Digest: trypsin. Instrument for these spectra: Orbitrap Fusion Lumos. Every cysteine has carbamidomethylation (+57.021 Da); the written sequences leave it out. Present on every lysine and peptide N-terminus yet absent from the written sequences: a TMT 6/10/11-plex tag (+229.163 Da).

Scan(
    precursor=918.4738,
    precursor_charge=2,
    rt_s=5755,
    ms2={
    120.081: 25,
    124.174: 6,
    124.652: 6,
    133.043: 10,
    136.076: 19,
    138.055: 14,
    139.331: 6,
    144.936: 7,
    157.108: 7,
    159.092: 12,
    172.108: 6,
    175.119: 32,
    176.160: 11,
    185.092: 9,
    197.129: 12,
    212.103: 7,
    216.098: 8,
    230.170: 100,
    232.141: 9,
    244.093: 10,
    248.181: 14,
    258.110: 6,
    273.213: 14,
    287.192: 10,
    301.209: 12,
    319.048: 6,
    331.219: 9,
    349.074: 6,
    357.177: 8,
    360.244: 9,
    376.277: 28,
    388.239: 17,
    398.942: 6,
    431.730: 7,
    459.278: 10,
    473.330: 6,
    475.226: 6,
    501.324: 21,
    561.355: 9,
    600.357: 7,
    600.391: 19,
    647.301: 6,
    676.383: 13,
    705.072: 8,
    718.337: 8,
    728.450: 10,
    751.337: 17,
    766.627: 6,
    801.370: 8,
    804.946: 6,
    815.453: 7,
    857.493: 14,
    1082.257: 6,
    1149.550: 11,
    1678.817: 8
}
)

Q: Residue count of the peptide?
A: Residues: 14.

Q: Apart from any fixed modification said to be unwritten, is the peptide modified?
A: No.

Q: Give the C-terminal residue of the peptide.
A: That is arginine (R).

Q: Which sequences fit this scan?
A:
- GTLVQELDFENEGR (very high)

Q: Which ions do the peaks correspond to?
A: 120.081 immonium F, 157.108 y1-H2O, 175.119 y1, 230.170 intact tag, 232.141 y2, 287.192 b1, 357.177 VQE internal, 360.244 a2, 388.239 b2, 473.330 a3, 475.226 y4, 501.324 b3, 600.391 b4, 728.450 b5, 751.337 y6, 857.493 b6

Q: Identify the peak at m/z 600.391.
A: Peak m/z 600.391 -> b4: the first 4 residues (GTLV), charge 1+.